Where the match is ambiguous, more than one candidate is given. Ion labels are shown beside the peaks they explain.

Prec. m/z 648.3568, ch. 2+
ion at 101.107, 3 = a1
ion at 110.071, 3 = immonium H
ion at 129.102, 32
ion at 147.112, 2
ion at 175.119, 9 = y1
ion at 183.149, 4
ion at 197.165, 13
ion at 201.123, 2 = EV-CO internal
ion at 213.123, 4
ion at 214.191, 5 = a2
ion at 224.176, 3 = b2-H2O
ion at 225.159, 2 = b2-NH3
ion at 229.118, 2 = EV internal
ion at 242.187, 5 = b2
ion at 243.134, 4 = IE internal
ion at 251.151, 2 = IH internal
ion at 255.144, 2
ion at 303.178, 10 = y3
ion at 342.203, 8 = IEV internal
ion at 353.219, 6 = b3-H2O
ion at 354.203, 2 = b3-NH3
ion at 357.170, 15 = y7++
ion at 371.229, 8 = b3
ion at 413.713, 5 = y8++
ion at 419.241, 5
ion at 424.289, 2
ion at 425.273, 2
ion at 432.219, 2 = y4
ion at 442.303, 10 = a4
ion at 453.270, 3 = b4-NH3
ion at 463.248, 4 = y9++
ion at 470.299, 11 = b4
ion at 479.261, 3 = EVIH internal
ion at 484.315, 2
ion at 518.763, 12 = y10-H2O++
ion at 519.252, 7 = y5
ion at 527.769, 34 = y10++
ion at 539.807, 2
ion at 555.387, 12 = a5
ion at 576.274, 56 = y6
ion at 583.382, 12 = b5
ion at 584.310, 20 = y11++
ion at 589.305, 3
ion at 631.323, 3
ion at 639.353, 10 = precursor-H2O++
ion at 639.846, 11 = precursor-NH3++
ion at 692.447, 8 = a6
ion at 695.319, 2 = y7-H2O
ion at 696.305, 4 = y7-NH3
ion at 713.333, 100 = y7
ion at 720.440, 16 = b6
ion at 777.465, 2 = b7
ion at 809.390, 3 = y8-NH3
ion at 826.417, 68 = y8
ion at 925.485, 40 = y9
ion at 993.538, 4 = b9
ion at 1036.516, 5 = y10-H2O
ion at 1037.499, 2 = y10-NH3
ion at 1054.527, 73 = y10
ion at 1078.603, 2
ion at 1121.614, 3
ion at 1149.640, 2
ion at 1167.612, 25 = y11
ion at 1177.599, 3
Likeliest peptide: KIEVIHGSEGAR [high]
PTMs: none
Calculated monoisotopic mass: 1294.6993 Da
Error: -0.2 ppm
Intensity explained: 88%
Cleavages seen: 10 of 11
From protein: SAG-related sequence SRS44 (SRS44, S8EZL1)
Residues: 100-111
Species: Toxoplasma gondii
Residues whose order the peaks leave open: G10-A11

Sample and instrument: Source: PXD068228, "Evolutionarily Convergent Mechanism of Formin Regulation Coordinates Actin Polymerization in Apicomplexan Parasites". Taxonomy: Toxoplasma gondii ME49. Experimental condition: strain: ME49; extract: in-gel tryptic digest. The protease here was trypsin. Source instrument: Orbitrap Eclipse.